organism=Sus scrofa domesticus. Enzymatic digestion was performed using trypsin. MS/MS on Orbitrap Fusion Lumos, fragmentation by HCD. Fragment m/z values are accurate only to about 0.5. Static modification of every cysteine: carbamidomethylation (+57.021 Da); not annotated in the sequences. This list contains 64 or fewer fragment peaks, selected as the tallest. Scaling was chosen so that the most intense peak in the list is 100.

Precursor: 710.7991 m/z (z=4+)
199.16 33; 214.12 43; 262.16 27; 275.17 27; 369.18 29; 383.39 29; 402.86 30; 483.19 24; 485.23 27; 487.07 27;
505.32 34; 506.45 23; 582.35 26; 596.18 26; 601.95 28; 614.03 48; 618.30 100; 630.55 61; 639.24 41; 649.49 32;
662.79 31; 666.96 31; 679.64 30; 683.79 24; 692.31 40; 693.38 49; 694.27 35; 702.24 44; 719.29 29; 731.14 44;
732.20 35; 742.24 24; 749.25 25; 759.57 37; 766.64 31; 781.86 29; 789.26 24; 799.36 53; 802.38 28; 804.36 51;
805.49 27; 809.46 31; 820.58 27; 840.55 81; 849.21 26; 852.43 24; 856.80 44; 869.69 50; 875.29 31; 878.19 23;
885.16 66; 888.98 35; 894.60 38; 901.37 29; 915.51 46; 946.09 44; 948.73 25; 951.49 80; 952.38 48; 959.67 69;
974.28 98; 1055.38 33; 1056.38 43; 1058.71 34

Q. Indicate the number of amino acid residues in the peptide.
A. Its length is 24 residues.

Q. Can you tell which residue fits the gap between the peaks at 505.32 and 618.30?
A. A gap of 112.98 fits leucine or isoleucine (L/I), residue mass 113.08.

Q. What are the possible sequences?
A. {"ICVNDGAGSHHCECYEGYILNEDK": 0.99}

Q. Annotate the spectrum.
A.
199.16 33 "none"; 214.12 43 "none"; 262.16 27 "y2"; 275.17 27 "none"; 369.18 29 "none"; 383.39 29 "none"; 402.86 30 "none"; 483.19 24 "none"; 485.23 27 "none"; 487.07 27 "b4 or y4-H2O";
505.32 34 "y4"; 506.45 23 "none"; 582.35 26 "none"; 596.18 26 "none"; 601.95 28 "none"; 614.03 48 "none"; 618.30 100 "y5"; 630.55 61 "none"; 639.24 41 "none"; 649.49 32 "none";
662.79 31 "none"; 666.96 31 "none"; 679.64 30 "none"; 683.79 24 "none"; 692.31 40 "none"; 693.38 49 "none"; 694.27 35 "none"; 702.24 44 "none"; 719.29 29 "b13++"; 731.14 44 "none";
732.20 35 "none"; 742.24 24 "none"; 749.25 25 "none"; 759.57 37 "none"; 766.64 31 "y12++"; 781.86 29 "none"; 789.26 24 "none"; 799.36 53 "b14++"; 802.38 28 "none"; 804.36 51 "none";
805.49 27 "none"; 809.46 31 "none"; 820.58 27 "none"; 840.55 81 "none"; 849.21 26 "none"; 852.43 24 "none"; 856.80 44 "none"; 869.69 50 "none"; 875.29 31 "none"; 878.19 23 "none";
885.16 66 "none"; 888.98 35 "none"; 894.60 38 "y7"; 901.37 29 "none"; 915.51 46 "y14++"; 946.09 44 "none"; 948.73 25 "none"; 951.49 80 "y8"; 952.38 48 "y8 13C"; 959.67 69 "none";
974.28 98 "b17++"; 1055.38 33 "b18++"; 1056.38 43 "y17++"; 1058.71 34 "none"

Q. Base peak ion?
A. m/z 618.30 is y5: the last 5 residues (LNEDK), charge 1+.

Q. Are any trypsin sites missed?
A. No site was missed.

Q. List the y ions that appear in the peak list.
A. y2, y4, y5, y7, y8, y12, y14 and y17.